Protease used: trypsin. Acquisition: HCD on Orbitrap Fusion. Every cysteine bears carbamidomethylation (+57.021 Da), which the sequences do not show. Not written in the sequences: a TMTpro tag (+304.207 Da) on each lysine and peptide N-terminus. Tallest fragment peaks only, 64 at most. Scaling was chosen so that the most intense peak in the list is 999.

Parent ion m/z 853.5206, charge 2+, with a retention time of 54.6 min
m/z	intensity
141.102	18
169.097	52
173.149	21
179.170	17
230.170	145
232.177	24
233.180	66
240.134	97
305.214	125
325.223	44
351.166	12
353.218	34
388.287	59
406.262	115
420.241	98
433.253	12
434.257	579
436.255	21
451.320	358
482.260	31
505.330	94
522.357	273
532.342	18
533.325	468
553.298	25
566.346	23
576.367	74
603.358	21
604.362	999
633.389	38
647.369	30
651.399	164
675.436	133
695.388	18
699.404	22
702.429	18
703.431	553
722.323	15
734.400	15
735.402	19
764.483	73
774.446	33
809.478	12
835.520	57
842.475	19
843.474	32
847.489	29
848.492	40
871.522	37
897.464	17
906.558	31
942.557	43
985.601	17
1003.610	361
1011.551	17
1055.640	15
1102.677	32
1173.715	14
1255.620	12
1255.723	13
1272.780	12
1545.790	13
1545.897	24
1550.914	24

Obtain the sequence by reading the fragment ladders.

The precursor m/z of 853.5206 at charge 2+ translates to a neutral mass of 1705.027 Da.

Start at 19.018 (water plus a proton) and follow the y series from the C-terminus:
y1 451.320: +432.302 = K(+304.21)
y2 522.357: +71.037 = A
y3 651.399: +129.042 = E
y4 764.483: +113.084 = L/I
y5 835.520: +71.037 = A
y6 906.558: +71.038 = A
y7 1003.610: +97.052 = P
y8 1102.677: +99.067 = V
y9 1173.715: +71.038 = A
y10 1272.780: +99.065 = V
From the final y ion to the full peptide (MH+): 433.25 = E with the terminal +304.21

We read the b series from the N-terminus, starting from a proton (1.007):
b1 434.257: +433.250 = E with the terminal +304.21
b2 533.325: +99.068 = V
b3 604.362: +71.037 = A
b4 703.431: +99.069 = V
b6 871.522: +168.091 = perhaps A + P (order unknown)
b7 942.557: +71.035 = A
b8 1055.640: +113.083 = L/I
b10 1255.723: +200.083 = perhaps A + E (order unknown)
Remainder from the last b ion to MH+ minus water: 432.30 = K(+304.21)

Match: EVAVPAAIEAK, calculated mass 1705.027 Da. Caveat: nothing in these steps tells L from I.

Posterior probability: 0.99
Matched peaks: 451.320 is y_1; 522.357 is y_2; 651.399 is y_3; 764.483 is y_4; 835.520 is y_5; 906.558 is y_6; 1003.610 is y_7; 1102.677 is y_8; 1173.715 is y_9; 1272.780 is y_10; 434.257 is b_1; 533.325 is b_2; 604.362 is b_3; 703.431 is b_4; 871.522 is b_6; 942.557 is b_7; 1055.640 is b_8; 1255.723 is b_10; 633.389 is y_3-H2O; 985.601 is y_7-H2O; 406.262 is a_1; 505.330 is a_2; 576.367 is a_3; 675.436 is a_4; 141.102 is PA-CO internal; 169.097 is PA internal; 240.134 is PAA internal; 353.218 is PAAI internal; 482.260 is PAAIE internal; 553.298 is PAAIEA internal; 305.214 is whole tag
Probable second peptide in the scan: DLNSYLEDK/2 at m/z 852.97, with 566.346 is y_2; 647.369 is b_3; 695.388 is y_3; 734.400 is b_4; 897.464 is b_5